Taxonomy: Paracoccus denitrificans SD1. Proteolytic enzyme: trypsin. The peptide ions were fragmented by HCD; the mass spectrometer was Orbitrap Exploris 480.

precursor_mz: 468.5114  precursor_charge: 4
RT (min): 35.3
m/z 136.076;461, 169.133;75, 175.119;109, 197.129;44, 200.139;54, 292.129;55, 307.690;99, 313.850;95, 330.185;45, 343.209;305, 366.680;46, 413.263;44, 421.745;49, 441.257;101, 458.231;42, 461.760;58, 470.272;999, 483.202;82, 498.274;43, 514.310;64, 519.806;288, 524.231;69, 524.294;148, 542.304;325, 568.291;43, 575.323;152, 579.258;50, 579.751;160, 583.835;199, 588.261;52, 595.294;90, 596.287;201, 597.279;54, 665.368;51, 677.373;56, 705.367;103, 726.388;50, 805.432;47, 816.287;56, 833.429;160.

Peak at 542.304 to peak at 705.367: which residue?
That is a gap of 163.063, so it matches tyrosine (Y) (residue mass 163.063).

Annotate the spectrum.
136.076  immonium Y
169.133  int VP-CO
175.119  y(1)
197.129  int VP
292.129  int YQ
307.690  y(5)++
313.850  y(8)+++
413.263  a(5)
421.745  y(7)++
441.257  b(5)
461.760  y(8)-NH3++
470.272  y(8)++
498.274  y(4)-NH3
514.310  a(6)
519.806  y(9)++
524.294  b(6)-H2O
542.304  b(6)
575.323  y(10)-NH3++
583.835  y(10)++
665.368  y(11)++
677.373  a(7)
705.367  b(7)
726.388  y(6)-NH3
805.432  a(8)
833.429  b(8)

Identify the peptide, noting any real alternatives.
RVGGATYQVPVEVRPSR
Confidence in the match: almost certain

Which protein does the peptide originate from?
Small ribosomal subunit protein uS7 (rpsG, A1B022), residues 79 to 95.